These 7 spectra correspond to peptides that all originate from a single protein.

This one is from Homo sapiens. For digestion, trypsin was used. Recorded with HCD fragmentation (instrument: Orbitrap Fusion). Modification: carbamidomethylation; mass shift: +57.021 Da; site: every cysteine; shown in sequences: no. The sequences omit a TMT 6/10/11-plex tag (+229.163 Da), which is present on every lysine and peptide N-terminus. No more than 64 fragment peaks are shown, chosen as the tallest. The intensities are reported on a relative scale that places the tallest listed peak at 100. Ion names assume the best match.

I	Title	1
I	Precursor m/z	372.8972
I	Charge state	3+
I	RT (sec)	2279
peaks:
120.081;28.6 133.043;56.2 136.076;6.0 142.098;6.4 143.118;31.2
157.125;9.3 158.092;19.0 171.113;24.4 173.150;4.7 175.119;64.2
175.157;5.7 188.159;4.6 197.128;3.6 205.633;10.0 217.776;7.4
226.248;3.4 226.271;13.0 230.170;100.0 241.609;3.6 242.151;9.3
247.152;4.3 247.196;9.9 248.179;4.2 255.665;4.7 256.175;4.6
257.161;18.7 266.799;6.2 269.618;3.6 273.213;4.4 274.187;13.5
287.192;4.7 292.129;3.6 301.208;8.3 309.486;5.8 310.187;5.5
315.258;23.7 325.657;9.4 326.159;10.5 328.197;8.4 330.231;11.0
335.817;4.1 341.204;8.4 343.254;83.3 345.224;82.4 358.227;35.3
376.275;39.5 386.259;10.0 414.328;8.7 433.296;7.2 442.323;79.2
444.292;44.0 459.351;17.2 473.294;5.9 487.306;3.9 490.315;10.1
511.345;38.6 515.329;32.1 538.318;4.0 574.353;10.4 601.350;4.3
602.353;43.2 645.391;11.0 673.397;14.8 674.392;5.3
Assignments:
m/z 175.12: y(1)
m/z 274.19: y(2)
m/z 345.22: y(3)
m/z 444.29: y(4)
m/z 515.33: y(5)
m/z 343.25: b(1)
m/z 442.32: b(2)
m/z 602.35: b(3)
m/z 158.09: y(1)-17
m/z 256.18: y(2)-18
m/z 257.16: y(2)-17
m/z 328.20: y(3)-17
m/z 315.26: a(1)
m/z 414.33: a(2)
m/z 574.35: a(3)
m/z 143.12: int(AV-28)
m/z 171.11: int(AV)
m/z 242.15: int(AVA)
m/z 133.04: imm(C(cam))
m/z 230.17: tag ion
Candidate sequences:
1. LVCAVAVR | 0.99

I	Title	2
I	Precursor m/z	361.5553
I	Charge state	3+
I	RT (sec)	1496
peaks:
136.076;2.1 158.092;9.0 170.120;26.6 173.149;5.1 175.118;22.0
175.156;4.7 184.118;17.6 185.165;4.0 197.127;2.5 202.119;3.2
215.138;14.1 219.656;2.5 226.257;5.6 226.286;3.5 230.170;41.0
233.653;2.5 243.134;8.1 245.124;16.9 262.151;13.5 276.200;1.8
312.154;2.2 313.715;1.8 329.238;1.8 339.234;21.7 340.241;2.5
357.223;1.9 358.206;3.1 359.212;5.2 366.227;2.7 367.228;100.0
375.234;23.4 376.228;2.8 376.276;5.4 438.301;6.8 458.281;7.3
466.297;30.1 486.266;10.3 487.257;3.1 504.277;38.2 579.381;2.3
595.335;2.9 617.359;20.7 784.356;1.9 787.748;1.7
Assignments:
m/z 175.12: y(1)
m/z 262.15: y(2)
m/z 375.23: y(3)
m/z 504.28: y(4)
m/z 617.36: y(5)
m/z 367.23: b(1)
m/z 184.12: b(1)^2
m/z 466.30: b(2)
m/z 233.65: b(2)^2
m/z 579.38: b(3)
m/z 158.09: y(1)-17
m/z 245.12: y(2)-17
m/z 357.22: y(3)-18
m/z 358.21: y(3)-17
m/z 486.27: y(4)-18
m/z 339.23: a(1)
m/z 438.30: a(2)
m/z 215.14: int(LE-28)
m/z 243.13: int(LE)
m/z 230.17: tag ion
Candidate sequences:
1. HVLEISR | 0.99

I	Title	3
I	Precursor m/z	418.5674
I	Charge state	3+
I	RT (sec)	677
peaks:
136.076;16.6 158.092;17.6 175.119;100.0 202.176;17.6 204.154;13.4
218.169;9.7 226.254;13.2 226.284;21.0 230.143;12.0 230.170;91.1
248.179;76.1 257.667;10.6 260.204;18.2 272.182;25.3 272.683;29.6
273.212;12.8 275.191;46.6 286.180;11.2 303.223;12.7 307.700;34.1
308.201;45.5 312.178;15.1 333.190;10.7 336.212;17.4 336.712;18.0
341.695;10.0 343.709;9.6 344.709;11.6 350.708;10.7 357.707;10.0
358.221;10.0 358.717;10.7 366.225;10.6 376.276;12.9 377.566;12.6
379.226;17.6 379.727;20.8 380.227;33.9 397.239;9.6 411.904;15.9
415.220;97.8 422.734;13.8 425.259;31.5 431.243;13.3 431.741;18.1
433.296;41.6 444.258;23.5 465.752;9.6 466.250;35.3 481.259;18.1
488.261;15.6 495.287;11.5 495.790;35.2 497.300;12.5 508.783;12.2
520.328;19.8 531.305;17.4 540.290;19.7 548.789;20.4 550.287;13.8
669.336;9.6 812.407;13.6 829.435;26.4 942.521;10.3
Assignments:
m/z 175.12: y(1)
m/z 312.18: y(2)
m/z 425.26: y(3)
m/z 540.29: y(4)
m/z 669.34: y(5)
m/z 257.67: b(2)^2
m/z 357.71: b(4)^2
m/z 829.44: b(5)
m/z 415.22: b(5)^2
m/z 942.52: b(6)
m/z 158.09: y(1)-17
m/z 497.30: b(2)-17
m/z 812.41: b(5)-17
m/z 230.17: tag ion
Candidate sequences:
1. QRAEDIHR | 0.99

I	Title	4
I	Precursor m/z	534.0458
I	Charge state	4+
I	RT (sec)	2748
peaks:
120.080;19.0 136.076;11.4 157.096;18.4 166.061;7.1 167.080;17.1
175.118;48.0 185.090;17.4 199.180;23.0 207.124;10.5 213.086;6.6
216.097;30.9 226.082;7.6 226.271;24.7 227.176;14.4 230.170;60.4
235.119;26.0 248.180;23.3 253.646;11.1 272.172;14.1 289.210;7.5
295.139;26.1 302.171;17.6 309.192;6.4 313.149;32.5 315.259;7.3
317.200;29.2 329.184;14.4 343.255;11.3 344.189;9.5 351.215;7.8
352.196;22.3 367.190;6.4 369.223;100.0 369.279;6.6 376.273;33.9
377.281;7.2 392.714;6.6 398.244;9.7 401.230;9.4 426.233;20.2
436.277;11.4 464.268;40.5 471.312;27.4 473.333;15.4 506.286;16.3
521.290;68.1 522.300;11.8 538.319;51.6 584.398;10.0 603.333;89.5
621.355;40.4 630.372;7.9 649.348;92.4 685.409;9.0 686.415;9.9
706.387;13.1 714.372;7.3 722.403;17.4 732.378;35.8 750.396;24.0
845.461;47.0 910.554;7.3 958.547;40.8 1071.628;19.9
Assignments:
m/z 175.12: y(1)
m/z 272.17: y(2)
m/z 369.22: y(3)
m/z 506.29: y(4)
m/z 253.65: y(4)^2
m/z 603.33: y(5)
m/z 302.17: y(5)^2
m/z 732.38: y(6)
m/z 845.46: y(7)
m/z 958.55: y(8)
m/z 1071.63: y(9)
m/z 317.20: b(1)
m/z 464.27: b(2)
m/z 521.29: b(3)
m/z 649.35: b(4)
m/z 750.40: b(5)
m/z 351.22: y(3)-18
m/z 352.20: y(3)-17
m/z 714.37: y(6)-18
m/z 289.21: a(1)
m/z 436.28: a(2)
m/z 621.36: a(4)
m/z 722.40: a(5)
m/z 157.10: int(PS-28)
m/z 167.08: int(PS-18)
m/z 185.09: int(PS)
m/z 199.18: int(LL-28)
m/z 207.12: int(PH-28)
m/z 216.10: int(SQ)
m/z 227.18: int(LL)
m/z 235.12: int(PH)
m/z 295.14: int(PSQ-18)
m/z 313.15: int(PSQ)
m/z 329.18: int(SQL)
m/z 426.23: int(PSQL)
m/z 120.08: imm(F)
m/z 230.17: tag ion
Candidate sequences:
1. SFGQTPSQLLIEPHPPR | 0.99

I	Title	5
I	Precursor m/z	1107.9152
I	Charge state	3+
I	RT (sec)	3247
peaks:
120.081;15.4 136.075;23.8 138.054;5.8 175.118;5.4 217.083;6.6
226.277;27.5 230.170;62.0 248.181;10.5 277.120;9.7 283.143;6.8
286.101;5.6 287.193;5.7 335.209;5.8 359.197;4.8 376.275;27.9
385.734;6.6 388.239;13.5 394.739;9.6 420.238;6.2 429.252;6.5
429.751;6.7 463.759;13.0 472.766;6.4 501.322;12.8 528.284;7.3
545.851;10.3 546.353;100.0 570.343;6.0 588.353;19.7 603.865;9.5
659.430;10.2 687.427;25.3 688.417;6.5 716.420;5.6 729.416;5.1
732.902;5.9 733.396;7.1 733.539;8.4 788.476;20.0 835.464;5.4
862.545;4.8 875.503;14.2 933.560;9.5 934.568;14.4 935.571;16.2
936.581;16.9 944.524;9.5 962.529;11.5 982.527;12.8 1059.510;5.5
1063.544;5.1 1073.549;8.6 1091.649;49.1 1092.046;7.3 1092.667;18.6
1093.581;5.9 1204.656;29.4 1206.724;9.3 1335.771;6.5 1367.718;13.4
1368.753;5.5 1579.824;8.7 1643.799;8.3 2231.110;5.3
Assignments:
m/z 376.28: y(1)
m/z 733.54: y(2)
m/z 546.35: y(5)^2
m/z 1206.72: y(6)
m/z 603.87: y(6)^2
m/z 1335.77: y(7)
m/z 732.90: y(8)^2
m/z 1579.82: y(9)
m/z 287.19: b(1)
m/z 388.24: b(2)
m/z 501.32: b(3)
m/z 588.35: b(4)
m/z 687.43: b(5)
m/z 788.48: b(6)
m/z 875.50: b(7)
m/z 962.53: b(8)
m/z 1204.66: b(10)
m/z 1367.72: b(11)
m/z 570.34: b(4)-18
m/z 944.52: b(8)-18
m/z 1073.55: b(9)-18
m/z 659.43: a(5)
m/z 217.08: int(SE)
m/z 277.12: int(FE)
m/z 120.08: imm(F)
m/z 136.08: imm(Y)
m/z 230.17: tag ion
Candidate sequences:
1. GTLSVTSSELYFEVDEEDPNFKK | 0.99

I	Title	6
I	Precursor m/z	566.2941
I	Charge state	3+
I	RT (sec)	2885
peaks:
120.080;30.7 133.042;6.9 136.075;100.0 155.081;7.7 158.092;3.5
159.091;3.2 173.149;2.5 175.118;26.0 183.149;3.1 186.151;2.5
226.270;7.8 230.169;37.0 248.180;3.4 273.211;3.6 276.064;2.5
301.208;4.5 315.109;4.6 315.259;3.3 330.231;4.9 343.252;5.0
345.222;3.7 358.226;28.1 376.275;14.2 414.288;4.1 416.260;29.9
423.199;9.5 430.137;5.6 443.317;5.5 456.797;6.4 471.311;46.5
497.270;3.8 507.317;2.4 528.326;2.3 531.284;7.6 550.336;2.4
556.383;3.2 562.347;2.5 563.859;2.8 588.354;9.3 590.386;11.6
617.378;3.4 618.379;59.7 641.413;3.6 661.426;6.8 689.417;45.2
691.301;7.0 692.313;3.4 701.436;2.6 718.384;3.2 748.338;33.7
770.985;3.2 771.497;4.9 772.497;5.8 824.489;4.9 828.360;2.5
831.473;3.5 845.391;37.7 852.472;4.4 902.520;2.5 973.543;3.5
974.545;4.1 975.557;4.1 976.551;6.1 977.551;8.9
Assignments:
m/z 175.12: y(1)
m/z 345.22: y(3)
m/z 416.26: y(4)
m/z 531.28: y(5)
m/z 748.34: y(7)
m/z 845.39: y(8)
m/z 423.20: y(8)^2
m/z 358.23: b(1)
m/z 471.31: b(2)
m/z 618.38: b(3)
m/z 689.42: b(4)
m/z 852.47: b(5)
m/z 158.09: y(1)-17
m/z 828.36: y(8)-17
m/z 330.23: a(1)
m/z 443.32: a(2)
m/z 590.39: a(3)
m/z 661.43: a(4)
m/z 824.49: a(5)
m/z 155.08: int(PG)
m/z 276.06: int(CD)
m/z 315.11: int(PGC)
m/z 430.14: int(PGCD)
m/z 120.08: imm(F)
m/z 133.04: imm(C(cam))
m/z 136.08: imm(Y)
m/z 230.17: tag ion
Candidate sequences:
1. QLFAYPGCDAGIR | 0.99

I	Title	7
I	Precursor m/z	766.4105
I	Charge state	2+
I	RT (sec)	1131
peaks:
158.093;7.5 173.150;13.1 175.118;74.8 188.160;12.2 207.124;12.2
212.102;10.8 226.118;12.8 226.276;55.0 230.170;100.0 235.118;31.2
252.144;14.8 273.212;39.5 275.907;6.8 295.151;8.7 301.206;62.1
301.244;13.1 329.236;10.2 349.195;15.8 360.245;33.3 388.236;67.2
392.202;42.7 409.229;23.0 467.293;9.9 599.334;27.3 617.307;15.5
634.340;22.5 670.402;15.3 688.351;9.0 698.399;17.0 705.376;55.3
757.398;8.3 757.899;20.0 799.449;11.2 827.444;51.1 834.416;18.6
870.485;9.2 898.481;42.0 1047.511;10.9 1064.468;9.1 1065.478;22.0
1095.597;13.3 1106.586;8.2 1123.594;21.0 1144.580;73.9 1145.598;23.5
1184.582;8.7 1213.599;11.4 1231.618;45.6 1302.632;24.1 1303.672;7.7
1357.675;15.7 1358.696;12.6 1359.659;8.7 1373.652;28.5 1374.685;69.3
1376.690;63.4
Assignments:
m/z 175.12: y(1)
m/z 409.23: y(3)
m/z 634.34: y(5)
m/z 705.38: y(6)
m/z 834.42: y(7)
m/z 1144.58: y(10)
m/z 1231.62: y(11)
m/z 301.21: b(1)
m/z 388.24: b(2)
m/z 599.33: b(4)
m/z 698.40: b(5)
m/z 827.44: b(6)
m/z 898.48: b(7)
m/z 1123.59: b(9)
m/z 158.09: y(1)-17
m/z 295.15: y(2)-17
m/z 392.20: y(3)-17
m/z 617.31: y(5)-17
m/z 688.35: y(6)-17
m/z 1213.60: y(11)-18
m/z 273.21: a(1)
m/z 360.25: a(2)
m/z 670.40: a(5)
m/z 799.45: a(6)
m/z 870.49: a(7)
m/z 1095.60: a(9)
m/z 757.40: precursor-18^2
m/z 757.90: precursor-17^2
m/z 207.12: int(PH-28)
m/z 212.10: int(PN)
m/z 226.12: int(PQ)
m/z 235.12: int(PH)
m/z 230.17: tag ion
Candidate sequences:
1. ASPNVEAPQPHR | 0.99

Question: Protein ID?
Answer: Lipopolysaccharide-responsive and beige-like anchor protein (LRBA, P50851).